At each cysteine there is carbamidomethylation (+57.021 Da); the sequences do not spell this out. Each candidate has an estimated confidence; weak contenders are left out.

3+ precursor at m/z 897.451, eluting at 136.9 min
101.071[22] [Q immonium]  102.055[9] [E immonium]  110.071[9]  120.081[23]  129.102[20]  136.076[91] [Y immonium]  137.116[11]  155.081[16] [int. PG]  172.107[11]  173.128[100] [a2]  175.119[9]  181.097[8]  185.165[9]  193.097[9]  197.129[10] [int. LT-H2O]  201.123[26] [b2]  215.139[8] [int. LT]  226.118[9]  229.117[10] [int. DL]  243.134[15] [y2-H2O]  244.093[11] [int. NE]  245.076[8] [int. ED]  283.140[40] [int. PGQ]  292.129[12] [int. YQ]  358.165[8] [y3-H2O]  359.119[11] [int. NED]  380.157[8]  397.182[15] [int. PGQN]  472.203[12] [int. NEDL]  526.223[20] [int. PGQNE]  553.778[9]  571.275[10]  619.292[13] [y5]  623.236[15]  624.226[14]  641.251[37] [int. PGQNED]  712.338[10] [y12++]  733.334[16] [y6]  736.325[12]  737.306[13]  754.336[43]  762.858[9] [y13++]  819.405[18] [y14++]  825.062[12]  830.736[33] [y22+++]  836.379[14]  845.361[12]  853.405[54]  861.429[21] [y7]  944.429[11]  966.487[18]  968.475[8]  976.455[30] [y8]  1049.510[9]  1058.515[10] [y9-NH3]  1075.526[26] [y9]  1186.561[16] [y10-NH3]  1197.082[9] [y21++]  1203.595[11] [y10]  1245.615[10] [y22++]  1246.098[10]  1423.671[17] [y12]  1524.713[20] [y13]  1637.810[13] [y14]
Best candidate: SLPGQNEDLVLTGYQVDKNKDDEL
Estimated probability: 0.90
Calculated monoisotopic mass: 2689.3083 Da | Intensity explained: 66% | Protein: Cystatin-A (CSTA, P01040) | Protein positions: 72-95 | Observed mass: 2689.331 Da | Stretches of unproven order: S1-L2, G4-V10, G13-Y14, K20-L24

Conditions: The sample was obtained from Homo sapiens. Sample conditions: material: breast tumour tissue (FFPE) spiked with super-SILAC mix. Fragmentation technique: HCD.